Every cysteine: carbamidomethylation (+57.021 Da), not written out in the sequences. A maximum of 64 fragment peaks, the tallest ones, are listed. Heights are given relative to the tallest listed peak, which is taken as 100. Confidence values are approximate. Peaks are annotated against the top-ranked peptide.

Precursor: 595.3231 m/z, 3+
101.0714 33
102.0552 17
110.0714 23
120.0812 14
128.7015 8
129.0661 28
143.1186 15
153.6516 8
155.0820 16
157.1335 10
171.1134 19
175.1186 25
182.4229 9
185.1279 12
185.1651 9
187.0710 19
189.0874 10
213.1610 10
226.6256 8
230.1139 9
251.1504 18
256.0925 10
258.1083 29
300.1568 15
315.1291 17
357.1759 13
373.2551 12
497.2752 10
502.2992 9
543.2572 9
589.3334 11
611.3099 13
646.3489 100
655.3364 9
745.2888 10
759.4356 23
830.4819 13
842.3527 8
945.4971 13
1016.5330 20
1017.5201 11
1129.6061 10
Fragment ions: 101.0714 is a_2 | 102.0552 is immonium E | 129.0661 is b_2 | 143.1186 is internal AV-CO | 157.1335 is internal IA-CO | 171.1134 is internal AV | 175.1186 is y_1 | 185.1279 is internal IA | 185.1651 is internal VI-CO | 187.0710 is internal AD | 213.1610 is internal VI | 258.1083 is internal AAD | 300.1568 is internal IAD | 315.1291 is b_4 | 357.1759 is internal ADAV | 373.2551 is y_3 | 502.2992 is y_4 | 589.3334 is y_5 | 646.3489 is y_6 | 655.3364 is b_8 | 759.4356 is y_7 | 830.4819 is y_8 | 945.4971 is y_9 | 1016.5330 is y_10 | 1129.6061 is y_11
Sequence: GAADAVAVIADALGSEVVR
Chance of being right: 99%
PTMs: none
Formula: C76H130N22O27
Precursor mass error: -0.1 ppm
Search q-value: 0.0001
From protein: Response regulator (H16_A3117, Q0K729)
Taxon: Cupriavidus necator

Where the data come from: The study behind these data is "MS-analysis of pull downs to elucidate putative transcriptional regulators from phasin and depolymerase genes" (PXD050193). This one is from Cupriavidus necator H16. Protease used: trypsin. Mass spectrometer used: Q Exactive HF. Fragment m/z values are singly charged equivalents where a charge could be assigned, and as recorded otherwise.